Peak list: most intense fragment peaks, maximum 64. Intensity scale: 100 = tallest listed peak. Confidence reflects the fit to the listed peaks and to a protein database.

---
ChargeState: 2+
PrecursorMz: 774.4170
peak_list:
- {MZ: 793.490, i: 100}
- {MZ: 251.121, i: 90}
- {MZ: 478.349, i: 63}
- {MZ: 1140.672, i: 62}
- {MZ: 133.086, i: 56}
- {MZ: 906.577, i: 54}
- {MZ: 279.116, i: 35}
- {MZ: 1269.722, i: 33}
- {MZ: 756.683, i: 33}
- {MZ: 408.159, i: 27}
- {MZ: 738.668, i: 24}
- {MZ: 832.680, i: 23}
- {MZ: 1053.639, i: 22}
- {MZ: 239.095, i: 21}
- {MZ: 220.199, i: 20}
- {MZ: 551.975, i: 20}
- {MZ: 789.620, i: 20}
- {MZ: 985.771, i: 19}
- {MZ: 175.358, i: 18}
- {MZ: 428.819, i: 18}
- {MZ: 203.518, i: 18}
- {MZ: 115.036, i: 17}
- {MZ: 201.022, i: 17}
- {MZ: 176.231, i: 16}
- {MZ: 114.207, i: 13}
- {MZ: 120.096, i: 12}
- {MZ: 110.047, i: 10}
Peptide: MFESFIESVPLLK(+8), 0.99
Theoretical neutral mass: 1546.8197 Da; Precursor mass error: -0.1 ppm; Share of listed intensity explained: 56%; Bonds covered: 6 of 12; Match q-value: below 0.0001; Precursor neutral mass: 1546.819 Da
Peak labels: y(4) at 478.349; y(7) at 793.490; y(8) at 906.577; y(9) at 1053.639; y(10) at 1140.672; y(11) at 1269.722; b(2) at 279.116; b(3) at 408.159; a(2) at 251.121

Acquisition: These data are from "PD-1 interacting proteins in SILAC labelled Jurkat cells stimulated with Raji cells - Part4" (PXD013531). The sample under study is from Homo sapiens. Experimental condition: strain: Jurkat T cells with heavy-labelled Raji B cells; material: PD-1-OST affinity-purified complexes from cell lysate; extract: Strep-Tactin affinity purification. The protease here was trypsin. Which instrument? Orbitrap Fusion Lumos. Processing: isotope clusters collapsed and converted to charge 1; other peaks left as measured.